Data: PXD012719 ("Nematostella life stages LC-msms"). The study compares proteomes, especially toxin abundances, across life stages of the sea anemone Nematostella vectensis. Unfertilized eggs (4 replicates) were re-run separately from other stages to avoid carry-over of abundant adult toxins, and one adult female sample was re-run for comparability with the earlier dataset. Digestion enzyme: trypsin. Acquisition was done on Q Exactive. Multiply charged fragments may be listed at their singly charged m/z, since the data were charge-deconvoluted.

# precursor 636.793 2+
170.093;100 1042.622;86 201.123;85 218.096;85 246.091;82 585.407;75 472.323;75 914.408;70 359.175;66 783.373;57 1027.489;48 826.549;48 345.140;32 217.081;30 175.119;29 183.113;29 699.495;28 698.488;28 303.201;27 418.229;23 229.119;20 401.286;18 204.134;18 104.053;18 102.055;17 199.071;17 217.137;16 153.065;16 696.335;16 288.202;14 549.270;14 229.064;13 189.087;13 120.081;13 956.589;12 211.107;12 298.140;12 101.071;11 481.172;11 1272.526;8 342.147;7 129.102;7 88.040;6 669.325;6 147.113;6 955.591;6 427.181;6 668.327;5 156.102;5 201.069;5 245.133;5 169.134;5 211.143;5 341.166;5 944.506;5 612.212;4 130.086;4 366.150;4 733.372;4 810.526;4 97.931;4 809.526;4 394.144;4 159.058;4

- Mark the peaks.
  y1 +K (147.113), y2 +G (204.134), y3 +V (303.201), y4 +D (418.229), y5 +M (549.270), y6 +F (696.335), y7 +S (783.373), y8 +M (914.408), y9 +L (1027.489), b2 +NM (246.091), b3 +L (359.175), y1-H2O (129.102), y1-NH3 (130.086), b2-NH3 (229.064), b3-H2O (341.166), b3-NH3 (342.147), a2 (218.096), internal MSF (366.150), internal FMD (394.144), internal SFMD (481.172), Imm-D (88.040), Imm-M (104.053), Imm-F (120.081)

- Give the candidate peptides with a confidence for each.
  NMLMSFMDVGK [99%]

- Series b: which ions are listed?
  b2 and b3.

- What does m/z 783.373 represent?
  Ion y7 is the peak at m/z 783.373: the last 7 residues (SFMDVGK), charge 1+.

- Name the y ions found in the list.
  y1, y2, y3, y4, y5, y6, y7, y8 and y9.